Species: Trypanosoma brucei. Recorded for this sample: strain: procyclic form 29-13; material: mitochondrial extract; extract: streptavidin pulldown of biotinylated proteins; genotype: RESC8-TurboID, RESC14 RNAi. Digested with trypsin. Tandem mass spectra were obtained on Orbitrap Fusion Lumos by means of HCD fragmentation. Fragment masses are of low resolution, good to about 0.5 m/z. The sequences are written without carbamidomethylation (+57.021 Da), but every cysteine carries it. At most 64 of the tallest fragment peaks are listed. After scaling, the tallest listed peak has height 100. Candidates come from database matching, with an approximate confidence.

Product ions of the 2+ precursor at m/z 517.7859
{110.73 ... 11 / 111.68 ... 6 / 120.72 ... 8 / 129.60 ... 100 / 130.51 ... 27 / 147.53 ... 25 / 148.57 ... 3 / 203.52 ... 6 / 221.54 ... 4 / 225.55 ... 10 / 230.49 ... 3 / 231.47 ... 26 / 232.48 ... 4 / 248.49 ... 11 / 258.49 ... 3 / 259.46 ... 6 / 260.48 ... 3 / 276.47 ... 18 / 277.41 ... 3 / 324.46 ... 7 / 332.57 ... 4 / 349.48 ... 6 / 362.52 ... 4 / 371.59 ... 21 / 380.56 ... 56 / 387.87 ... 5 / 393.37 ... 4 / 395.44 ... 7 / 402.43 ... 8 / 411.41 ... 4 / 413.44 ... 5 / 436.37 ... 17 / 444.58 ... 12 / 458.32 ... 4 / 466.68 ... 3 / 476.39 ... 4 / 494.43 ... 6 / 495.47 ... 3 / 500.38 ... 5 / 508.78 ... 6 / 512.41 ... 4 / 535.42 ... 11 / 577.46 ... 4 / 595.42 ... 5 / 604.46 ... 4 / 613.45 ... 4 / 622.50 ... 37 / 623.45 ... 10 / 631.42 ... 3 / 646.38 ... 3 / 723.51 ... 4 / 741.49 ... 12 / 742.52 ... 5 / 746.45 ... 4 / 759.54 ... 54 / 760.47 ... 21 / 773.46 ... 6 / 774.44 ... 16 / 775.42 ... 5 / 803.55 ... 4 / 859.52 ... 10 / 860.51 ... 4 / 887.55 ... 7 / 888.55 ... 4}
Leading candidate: FKHSVSTTK
Match confidence: very high, 99%
Competing matches: none found
Modified residues: none | Error: +1.5 ppm | Matched intensity: 48% | Bond coverage: 7 of 8 | Protein: Glyceraldehyde-3-phosphate dehydrogenase, glycosomal (P22512) | Protein's organism: Trypanosoma brucei | Order not shown by the fragments: none
Matched peaks: 147.53: y1, 349.48: y3, 436.37: y4, 535.42: y5, 622.50: y6, 759.54: y7, 380.56: y7^2+, 887.55: y8, 444.58: y8^2+, 276.47: b2, 413.44: b3, 500.38: b4, 604.46: y6-H2O, 741.49: y7-H2O, 371.59: y7-H2O^2+, 395.44: b3-H2O, 248.49: y2 or a2, 623.45: y6 iso1, 760.47: y7 iso1